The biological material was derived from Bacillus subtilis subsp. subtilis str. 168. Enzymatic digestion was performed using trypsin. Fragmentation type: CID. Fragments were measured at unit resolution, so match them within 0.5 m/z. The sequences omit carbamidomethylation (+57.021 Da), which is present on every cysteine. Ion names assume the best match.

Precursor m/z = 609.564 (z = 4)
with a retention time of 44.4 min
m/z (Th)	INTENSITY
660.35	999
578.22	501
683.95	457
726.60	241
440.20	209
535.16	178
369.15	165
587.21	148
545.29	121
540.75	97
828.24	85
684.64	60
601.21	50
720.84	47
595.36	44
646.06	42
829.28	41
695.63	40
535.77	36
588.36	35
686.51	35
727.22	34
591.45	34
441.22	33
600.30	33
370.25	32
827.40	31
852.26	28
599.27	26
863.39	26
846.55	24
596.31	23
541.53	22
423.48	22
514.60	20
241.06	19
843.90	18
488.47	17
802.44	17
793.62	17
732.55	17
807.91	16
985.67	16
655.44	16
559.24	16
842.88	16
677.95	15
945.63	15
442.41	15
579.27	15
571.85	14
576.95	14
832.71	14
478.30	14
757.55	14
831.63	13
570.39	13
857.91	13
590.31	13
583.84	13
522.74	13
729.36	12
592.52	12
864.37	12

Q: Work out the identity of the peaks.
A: 369.15 (b3-18), 370.25 (b3-18 isotope), 440.20 (b4-18), 535.16 (y14(3+)), 545.29 (y9(2+)), 578.22 (y15(3+)), 587.21 (b5-18), 588.36 (b5-18 isotope), 595.36 (y10(2+)), 601.21 (y5), 646.06 (y11(2+)), 660.35 (y17(3+)), 683.95 (y18(3+)), 695.63 (y12(2+)), 726.60 (y19(3+)), 846.55 (y7)

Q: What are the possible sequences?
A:
#1 EEQAFVEGRVTTLENMIRNAK	99%

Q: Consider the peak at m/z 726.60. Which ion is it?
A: Ion y19(3+) is the peak at m/z 726.60: the last 19 residues (QAFVEGRVTTLENMIRNAK), charge 3+.

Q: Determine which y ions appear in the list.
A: y5, y7, y9, y10, y11, y12, y14, y15, y17, y18 and y19.